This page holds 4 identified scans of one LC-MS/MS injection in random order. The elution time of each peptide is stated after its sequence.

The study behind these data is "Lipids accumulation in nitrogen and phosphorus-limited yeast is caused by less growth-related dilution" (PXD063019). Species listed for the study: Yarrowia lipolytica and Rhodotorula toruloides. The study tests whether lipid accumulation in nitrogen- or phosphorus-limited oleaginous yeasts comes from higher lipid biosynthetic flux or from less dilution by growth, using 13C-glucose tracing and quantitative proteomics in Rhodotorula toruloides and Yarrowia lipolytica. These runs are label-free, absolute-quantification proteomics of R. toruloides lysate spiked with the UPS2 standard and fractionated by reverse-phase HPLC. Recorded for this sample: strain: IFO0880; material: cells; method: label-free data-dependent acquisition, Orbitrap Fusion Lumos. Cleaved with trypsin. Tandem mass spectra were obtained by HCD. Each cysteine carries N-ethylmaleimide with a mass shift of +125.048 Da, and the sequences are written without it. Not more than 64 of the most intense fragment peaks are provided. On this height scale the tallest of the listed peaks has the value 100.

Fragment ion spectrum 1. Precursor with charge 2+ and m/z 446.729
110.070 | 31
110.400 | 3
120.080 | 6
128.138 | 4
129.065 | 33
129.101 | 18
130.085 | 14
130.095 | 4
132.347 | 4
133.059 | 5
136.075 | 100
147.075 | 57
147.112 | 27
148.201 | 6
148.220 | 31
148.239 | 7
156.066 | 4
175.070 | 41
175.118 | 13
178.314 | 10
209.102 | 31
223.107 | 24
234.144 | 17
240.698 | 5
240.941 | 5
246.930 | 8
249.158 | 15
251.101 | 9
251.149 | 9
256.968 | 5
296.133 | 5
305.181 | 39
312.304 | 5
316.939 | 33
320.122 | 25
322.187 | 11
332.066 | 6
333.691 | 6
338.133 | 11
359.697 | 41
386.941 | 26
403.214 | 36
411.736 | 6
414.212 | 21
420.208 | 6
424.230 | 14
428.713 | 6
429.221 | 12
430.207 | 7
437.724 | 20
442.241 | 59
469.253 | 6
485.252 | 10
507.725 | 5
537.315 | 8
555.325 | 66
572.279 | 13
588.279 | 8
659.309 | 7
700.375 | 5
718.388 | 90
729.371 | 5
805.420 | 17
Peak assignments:
y1 +K: 147.112
y2 +S: 234.144
y3 +A: 305.181
y4 +H: 442.241
y5 +L: 555.325
y6 +Y: 718.388
y6^2+: 359.697
y7 +S: 805.420
y7^2+: 403.214
b2 +SS: 175.070
b3 +Y: 338.133
b5 +LH: 588.279
b6 +A: 659.309
y1-H2O: 129.101
y1-NH3: 130.085
y4-H2O: 424.230
y5-H2O: 537.315
y6-H2O: 700.375
b3-H2O: 320.122
a2: 147.075
prec-H2O^2+: 437.724
internal HA: 209.102
internal SY-CO: 223.107
internal SY: 251.101
internal LH: 251.149
internal HAS: 296.133
internal LHA: 322.187
internal YLH: 414.212
internal YLHA: 485.252
immonium H: 110.070
immonium Y: 136.075
Top hit: SSYLHASK (confident)
Eluted at 25.4 min

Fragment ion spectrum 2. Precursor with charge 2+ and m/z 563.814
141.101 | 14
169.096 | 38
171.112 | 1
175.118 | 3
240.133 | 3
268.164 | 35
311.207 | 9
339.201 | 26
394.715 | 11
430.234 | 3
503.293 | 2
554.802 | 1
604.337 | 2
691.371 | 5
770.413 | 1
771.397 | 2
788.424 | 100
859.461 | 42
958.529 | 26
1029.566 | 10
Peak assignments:
y1 +R: 175.118
y5: 503.293
y6 +T: 604.337
y7 +S: 691.371
y8 +P: 788.424
y8^2+: 394.715
y9 +A: 859.461
y9^2+: 430.234
y10 +V: 958.529
y11 +A: 1029.566
b2 +PA: 169.096
b3 +V: 268.164
b4 +A: 339.201
y8-H2O: 770.413
y8-NH3: 771.397
a2: 141.101
a4: 311.207
prec-H2O^2+: 554.802
internal AV: 171.112
Top hit: PAVAPSTGTAVR (confident)
Eluted at 27.4 min

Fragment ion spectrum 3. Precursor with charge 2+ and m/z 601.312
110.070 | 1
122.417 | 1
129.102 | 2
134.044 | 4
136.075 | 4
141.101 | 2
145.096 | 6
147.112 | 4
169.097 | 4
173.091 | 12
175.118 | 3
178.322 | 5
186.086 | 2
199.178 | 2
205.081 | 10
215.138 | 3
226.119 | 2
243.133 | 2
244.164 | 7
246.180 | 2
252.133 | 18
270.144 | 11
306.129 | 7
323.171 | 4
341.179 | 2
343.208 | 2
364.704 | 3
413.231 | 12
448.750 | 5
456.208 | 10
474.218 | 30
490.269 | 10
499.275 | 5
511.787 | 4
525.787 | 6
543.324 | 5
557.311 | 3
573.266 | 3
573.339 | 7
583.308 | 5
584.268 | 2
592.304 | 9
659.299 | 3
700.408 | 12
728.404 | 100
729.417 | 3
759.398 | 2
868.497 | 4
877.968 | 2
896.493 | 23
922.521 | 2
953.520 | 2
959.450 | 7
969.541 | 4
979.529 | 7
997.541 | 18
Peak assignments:
y1 +D: 134.044
y2 +A: 205.081
y3 +T: 306.129
y5 +PA: 474.218
y7 +GQ: 659.299
b3 +RSV: 343.208
b5 +SL: 543.324
b7 +GQ: 728.404
b7^2+: 364.704
b8^2+ +P: 413.231
b9 +A: 896.493
b9^2+: 448.750
b10 +T: 997.541
b10^2+: 499.275
y5-H2O: 456.208
y6-H2O: 584.268
b10-H2O: 979.529
b10-H2O^2+: 490.269
b11-H2O^2+: 525.787
a7: 700.408
a9: 868.497
a10: 969.541
prec-H2O^2+: 592.304
internal PA-CO: 141.101
internal AT-CO: 145.096
internal PA: 169.097
internal AT: 173.091
internal GQ: 186.086
internal QP: 226.119
internal PAT-H2O: 252.133
internal PAT: 270.144
internal PATA: 341.179
Top hit: RSVSLGQPATAD (confident)
Eluted at 30.7 min

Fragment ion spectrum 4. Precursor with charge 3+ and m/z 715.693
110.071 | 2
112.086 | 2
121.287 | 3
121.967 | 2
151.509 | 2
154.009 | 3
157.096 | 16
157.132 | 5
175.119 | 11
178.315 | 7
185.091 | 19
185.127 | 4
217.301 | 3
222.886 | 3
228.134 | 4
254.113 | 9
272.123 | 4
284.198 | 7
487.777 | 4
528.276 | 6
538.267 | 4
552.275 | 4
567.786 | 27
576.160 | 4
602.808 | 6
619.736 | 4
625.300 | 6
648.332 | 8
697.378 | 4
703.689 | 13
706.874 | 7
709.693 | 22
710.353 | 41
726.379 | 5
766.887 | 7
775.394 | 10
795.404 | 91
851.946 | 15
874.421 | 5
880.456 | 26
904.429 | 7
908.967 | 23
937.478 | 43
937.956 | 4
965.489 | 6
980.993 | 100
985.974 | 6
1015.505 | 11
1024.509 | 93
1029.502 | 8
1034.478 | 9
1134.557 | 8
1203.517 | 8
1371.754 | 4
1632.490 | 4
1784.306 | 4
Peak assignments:
y1 +R: 175.119
y11: 1134.557
y11^2+: 567.786
y12^2+ +D: 625.300
y14^2+ +GI: 710.353
y15^2+ +L: 766.887
y16^2+ +G: 795.404
y17^2+ +L: 851.946
y18^2+ +G: 880.456
y19^2+ +G: 908.967
y20^2+ +G: 937.478
y21^2+ +S: 980.993
y22^2+ +S: 1024.509
b2 +PS: 185.091
b3 +S: 272.123
b9: 726.379
b22^2+: 985.974
y8-NH3: 874.421
y22-H2O^2+: 1015.505
b3-H2O: 254.113
a2: 157.096
prec-H2O^3+: 709.693
internal GGL: 228.134
internal LGL: 284.198
immonium R-NH3: 112.086
Top hit: PSSGGGLGLGIDGSVGGGREPYR (confident)
Eluted at 52.5 min